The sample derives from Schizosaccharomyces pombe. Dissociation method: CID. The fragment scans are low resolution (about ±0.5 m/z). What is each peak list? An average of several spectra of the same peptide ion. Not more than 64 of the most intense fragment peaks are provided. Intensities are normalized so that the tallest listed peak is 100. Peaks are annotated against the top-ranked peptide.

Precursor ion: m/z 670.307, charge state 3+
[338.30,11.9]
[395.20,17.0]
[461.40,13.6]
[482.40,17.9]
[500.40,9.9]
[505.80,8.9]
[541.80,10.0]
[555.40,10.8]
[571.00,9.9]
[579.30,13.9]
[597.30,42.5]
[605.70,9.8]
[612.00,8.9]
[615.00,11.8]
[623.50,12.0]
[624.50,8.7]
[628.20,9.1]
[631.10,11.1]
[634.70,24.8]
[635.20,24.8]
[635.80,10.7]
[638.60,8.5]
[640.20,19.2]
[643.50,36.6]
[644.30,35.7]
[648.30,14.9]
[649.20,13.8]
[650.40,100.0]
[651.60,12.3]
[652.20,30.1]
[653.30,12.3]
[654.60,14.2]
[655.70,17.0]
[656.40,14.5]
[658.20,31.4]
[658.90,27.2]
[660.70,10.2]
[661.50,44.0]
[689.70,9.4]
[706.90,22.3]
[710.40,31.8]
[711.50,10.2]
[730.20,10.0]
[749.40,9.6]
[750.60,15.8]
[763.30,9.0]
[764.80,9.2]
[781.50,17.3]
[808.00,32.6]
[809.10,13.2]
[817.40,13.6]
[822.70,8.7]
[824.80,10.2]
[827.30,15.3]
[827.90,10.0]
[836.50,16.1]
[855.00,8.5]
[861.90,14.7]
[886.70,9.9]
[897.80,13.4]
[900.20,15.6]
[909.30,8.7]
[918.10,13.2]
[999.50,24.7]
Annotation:
y2 +YR 338.30
y3 +G 395.20
y4 +S 482.40
y5 +D 597.30
y6 +L 710.40
y7 +A 781.50
y9^2+ +TQ 505.80
y10^2+ +V 555.40
y11^2+ +L 612.00
b5 730.20
b8 +GLV 999.50
b8^2+ 500.40
b10^2+ +TQ 615.00
b11^2+ +A 650.40
b12^2+ +L 706.90
b14^2+ +DS 808.00
b15^2+ +G 836.50
b16^2+ +Y 918.10
y5-18 579.30
y6 13C 711.50
Putative peptide: YNEC[+57.0215]YGLVTQALDSGYR
Conf.: 99%
Molecular formula: C87H129N23O30S | Calculated mass: 2007.8996 Da | Explained intensity: 39% | Bonds covered: 11 of 16 | Species: Schizosaccharomyces pombe | Residues whose order the peaks leave open: Y1-Y5, T9-Q10